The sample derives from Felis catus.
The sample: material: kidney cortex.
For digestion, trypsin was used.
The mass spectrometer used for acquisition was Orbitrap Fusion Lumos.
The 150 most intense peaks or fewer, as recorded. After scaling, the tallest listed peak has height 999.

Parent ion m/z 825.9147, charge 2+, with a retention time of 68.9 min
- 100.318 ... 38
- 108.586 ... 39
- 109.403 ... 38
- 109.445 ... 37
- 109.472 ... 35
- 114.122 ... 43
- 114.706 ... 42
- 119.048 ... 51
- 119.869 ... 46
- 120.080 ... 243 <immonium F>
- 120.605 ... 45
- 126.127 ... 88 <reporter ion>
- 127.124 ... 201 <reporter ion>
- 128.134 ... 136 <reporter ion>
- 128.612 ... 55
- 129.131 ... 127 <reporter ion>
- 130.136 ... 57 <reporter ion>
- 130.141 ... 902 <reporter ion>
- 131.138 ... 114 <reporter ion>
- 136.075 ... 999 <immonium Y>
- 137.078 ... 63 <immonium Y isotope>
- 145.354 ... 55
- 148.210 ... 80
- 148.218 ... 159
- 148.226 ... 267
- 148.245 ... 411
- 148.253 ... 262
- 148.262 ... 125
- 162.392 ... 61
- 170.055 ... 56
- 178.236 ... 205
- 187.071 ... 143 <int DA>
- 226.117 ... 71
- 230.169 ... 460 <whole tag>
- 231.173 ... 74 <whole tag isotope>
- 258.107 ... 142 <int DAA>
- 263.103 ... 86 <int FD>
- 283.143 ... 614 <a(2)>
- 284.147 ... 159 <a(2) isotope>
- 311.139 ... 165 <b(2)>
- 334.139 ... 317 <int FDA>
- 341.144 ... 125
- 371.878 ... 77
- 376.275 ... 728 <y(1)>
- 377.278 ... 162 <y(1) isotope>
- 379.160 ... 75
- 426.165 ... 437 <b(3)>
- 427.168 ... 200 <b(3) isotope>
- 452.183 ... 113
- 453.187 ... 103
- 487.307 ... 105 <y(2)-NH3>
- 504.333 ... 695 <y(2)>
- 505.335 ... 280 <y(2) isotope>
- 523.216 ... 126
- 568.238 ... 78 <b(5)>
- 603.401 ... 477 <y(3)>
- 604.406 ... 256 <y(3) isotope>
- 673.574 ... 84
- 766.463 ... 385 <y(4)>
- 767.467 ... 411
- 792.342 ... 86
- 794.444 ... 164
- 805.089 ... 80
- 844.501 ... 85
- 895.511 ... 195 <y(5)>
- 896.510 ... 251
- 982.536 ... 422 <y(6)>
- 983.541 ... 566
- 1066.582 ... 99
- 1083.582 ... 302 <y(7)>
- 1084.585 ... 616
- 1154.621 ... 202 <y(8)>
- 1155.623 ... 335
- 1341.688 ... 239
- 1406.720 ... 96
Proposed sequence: YFDAATSEYVQK(tmt) - 99%
Modified residues: a TMT 6/10/11-plex tag on K12 | Elemental formula: C73[13C]4H112N15[15N]O24 | Theoretical neutral mass: 1649.8140 Da | Precursor mass error: +0.5 ppm | Intensity explained: 63% | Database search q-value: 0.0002 | Neutral mass: 1649.815 Da